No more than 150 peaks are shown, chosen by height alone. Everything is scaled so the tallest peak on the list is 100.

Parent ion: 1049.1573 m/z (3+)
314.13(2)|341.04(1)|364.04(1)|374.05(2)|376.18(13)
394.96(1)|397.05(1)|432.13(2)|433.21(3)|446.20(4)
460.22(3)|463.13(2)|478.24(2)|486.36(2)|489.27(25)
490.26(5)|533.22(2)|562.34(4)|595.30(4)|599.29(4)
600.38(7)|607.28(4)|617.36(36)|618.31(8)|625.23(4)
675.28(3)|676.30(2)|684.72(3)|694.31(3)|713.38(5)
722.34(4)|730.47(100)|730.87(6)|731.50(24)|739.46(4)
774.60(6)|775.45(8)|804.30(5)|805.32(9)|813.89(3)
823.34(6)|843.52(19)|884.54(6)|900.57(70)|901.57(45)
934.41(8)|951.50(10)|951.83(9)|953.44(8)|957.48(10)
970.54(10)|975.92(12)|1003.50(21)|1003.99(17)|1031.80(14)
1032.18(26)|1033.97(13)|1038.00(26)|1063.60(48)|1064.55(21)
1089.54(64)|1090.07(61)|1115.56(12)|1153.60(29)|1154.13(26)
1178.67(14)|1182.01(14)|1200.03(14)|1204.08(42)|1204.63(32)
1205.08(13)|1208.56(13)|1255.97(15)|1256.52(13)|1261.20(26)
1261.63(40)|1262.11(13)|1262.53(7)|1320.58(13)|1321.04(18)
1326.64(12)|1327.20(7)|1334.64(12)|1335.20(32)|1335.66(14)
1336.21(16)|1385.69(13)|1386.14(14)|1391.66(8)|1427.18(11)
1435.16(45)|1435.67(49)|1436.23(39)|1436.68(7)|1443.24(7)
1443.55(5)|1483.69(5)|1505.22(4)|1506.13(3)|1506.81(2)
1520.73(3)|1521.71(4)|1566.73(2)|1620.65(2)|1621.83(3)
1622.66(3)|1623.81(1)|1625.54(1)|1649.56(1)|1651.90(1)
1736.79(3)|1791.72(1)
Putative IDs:
1. FESNFNTQATNRNT(-18.01)DGSTDYGILQINSR - low
2. FESNFNTQATNRNTDGST(-18.01)DYGILQINSR - very low
3. FESNFNTQAT(-18.01)NRNTDGSTDYGILQINSR - very low
4. FESNFNTQATNRNTDGS(-18.01)TDYGILQINSR - very low
These differ only in where the modification sits.
Peak identities (first sequence): 376.18: y3, 460.22: b4-H2O, 478.24: b4, 489.27: y4, 490.26: y4 13C, 599.29: y5-H2O, 600.38: y5-NH3, 607.28: b5-H2O, 617.36: y5, 618.31: y5 13C, 625.23: b5, 713.38: y6-NH3, 722.34: b6-NH3, 730.47: y6, 739.46: b6, 804.30: b14++, 823.34: b7-NH3, 843.52: y7, 900.57: y8, 901.57: y8 13C, 957.48: y26+++, 975.92: b18-NH3++ or b18-H2O++, 1003.50: y18++, 1063.60: y9, 1064.55: y9 13C, 1089.54: y20++, 1153.60: y21++, 1178.67: y10, 1204.08: y22++, 1208.56: b22++, 1261.20: y23++, 1320.58: b24-NH3++ or b24-H2O++, 1334.64: y24++, 1386.14: b25++, 1391.66: y25++, 1435.67: y26++, 1520.73: y14-H2O, 1521.71: y14-NH3, 1621.83: y15, 1622.66: y15 13C

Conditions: Species: Acidithiobacillus caldus. Sample conditions: material: planktonic cells. The proteins had been digested by trypsin. Mass spectrometer: LTQ Orbitrap Elite. The fragment scans are low resolution (about ±0.5 m/z).